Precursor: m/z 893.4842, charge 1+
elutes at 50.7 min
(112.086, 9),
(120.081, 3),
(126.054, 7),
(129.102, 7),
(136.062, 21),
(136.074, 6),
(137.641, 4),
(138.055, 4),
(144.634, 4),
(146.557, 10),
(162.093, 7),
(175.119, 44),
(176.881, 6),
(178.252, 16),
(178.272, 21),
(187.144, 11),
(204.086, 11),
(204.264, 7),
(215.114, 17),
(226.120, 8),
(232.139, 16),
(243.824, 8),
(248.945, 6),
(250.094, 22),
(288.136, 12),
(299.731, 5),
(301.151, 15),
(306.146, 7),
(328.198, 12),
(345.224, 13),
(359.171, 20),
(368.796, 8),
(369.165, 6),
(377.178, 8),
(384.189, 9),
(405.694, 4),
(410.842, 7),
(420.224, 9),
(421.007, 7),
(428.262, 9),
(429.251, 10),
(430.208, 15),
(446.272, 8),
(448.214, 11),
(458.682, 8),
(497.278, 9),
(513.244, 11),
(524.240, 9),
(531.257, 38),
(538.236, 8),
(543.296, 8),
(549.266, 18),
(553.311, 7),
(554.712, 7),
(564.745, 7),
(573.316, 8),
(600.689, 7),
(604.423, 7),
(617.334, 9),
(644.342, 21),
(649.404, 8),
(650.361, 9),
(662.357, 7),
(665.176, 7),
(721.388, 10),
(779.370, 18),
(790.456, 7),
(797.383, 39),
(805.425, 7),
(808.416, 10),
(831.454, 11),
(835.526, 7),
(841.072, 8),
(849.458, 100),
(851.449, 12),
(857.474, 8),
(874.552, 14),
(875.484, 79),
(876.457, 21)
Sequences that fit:
* ATAGFTIGR, near certain
Modified residues: none
Formula: C39H64N12O12
Calculated mass: 892.4767 Da
Cleavages seen: 6 of 8
From protein: Mediator of RNA polymerase II transcription subunit 12 (MED12, Q93074)
Protein's organism: Homo sapiens
Precursor neutral mass: 892.477 Da
Fragment matches: immonium R-NH3 at 112.086; immonium F at 120.081; y1 at 175.119; y2 at 232.139; GFT-H2O internal at 288.136; b4 at 301.151; GFT internal at 306.146; y3 at 345.224; TAGF internal at 377.178; a5 at 420.224; y4-H2O at 428.262; b5-H2O at 430.208; y4 at 446.272; b5 at 448.214; b6-H2O at 531.257; b6 at 549.266; b7-H2O at 644.342; y6 at 650.361; b7 at 662.357; y8-NH3 at 805.425; precursor-NH3 at 876.457

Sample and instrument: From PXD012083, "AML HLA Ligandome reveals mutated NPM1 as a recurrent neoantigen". The origin of the sample is Homo sapiens. Sample conditions: clinical group: acute myeloid leukemia; extract: HLA-bound peptides (immunoprecipitation). Enzyme: none (no digestion step). Fragmented by HCD.